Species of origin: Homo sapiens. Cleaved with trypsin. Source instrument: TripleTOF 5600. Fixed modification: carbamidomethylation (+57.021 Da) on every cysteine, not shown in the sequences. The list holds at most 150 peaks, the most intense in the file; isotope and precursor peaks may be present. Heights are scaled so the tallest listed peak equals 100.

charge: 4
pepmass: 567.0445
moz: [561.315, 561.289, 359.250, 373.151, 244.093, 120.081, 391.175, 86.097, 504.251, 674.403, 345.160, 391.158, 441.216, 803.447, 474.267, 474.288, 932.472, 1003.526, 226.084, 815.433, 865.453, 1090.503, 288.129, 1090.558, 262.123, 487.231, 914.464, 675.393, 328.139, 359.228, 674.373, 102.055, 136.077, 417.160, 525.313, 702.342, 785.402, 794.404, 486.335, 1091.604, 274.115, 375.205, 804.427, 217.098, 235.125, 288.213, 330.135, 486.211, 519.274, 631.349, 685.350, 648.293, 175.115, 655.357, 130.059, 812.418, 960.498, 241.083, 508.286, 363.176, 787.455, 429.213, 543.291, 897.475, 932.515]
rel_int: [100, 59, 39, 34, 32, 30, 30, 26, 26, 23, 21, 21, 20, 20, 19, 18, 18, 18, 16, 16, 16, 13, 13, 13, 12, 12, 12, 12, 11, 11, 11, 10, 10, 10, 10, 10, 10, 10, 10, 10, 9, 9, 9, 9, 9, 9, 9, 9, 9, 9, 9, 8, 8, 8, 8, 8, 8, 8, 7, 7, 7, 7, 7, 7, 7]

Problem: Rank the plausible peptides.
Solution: ENFIPTIVNFSAEEISDAIR (confidence 0.99)

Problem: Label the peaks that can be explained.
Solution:
mz,ion
86.097,Imm-L/I
102.055,a1+
120.081,Imm-F
226.084,b2-H2O+
244.093,b2+
373.151,b3-H2O+
375.205,internal NFI
391.158,b3+
417.160,internal SAEE
474.267,y4+
504.251,b4+
543.291,y5-H2O+
561.289,y5+
674.373,y6+
702.342,b6+
785.402,y7-H2O+
815.433,b7+
897.475,b8-NH3+
914.464,y8-H2O+
932.472,y8+
1003.526,y9+
1090.558,y10+

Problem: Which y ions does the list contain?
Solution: y4, y5, y6, y8, y9 and y10.